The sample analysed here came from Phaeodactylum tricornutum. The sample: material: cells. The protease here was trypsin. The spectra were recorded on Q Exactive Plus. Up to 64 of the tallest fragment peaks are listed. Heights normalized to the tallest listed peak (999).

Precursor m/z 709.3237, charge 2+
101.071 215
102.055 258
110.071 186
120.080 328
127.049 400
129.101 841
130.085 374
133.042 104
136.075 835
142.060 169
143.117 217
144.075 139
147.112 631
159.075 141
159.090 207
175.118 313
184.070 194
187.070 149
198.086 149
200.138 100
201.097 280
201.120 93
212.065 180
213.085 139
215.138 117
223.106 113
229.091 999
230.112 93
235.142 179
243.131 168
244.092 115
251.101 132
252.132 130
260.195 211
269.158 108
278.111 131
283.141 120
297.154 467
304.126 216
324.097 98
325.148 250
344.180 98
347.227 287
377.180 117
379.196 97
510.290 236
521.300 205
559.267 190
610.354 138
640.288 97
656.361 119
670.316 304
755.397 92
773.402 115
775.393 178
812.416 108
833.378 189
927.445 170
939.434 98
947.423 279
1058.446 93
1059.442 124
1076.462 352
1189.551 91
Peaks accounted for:
147.112 → y1 +K
260.195 → y2 +L
347.227 → y3 +S
510.290 → y4 +Y
670.316 → y5 +C[+57.0215]
833.378 → y6 +Y
947.423 → y7 +N
1076.462 → y8 +E
1189.551 → y9 +L
229.091 → b2 +[+57.0215]-NG
129.101 → y1-H2O
130.085 → y1-NH3
1058.446 → y8-H2O
1059.442 → y8-NH3
212.065 → b2-NH3
325.148 → b3-NH3
144.075 → a1
201.097 → a2
201.120 → SL internal
215.138 → LE-CO internal
223.106 → YS-CO internal
243.131 → LE internal
244.092 → EN internal
251.101 → YS internal
278.111 → NY internal
324.097 → YC[+57.0215] internal
102.055 → imm E
133.042 → imm C(cam)
136.075 → imm Y
Assignment: [+57.0215]-NGLENYC[+57.0215]YSLK (uncertain)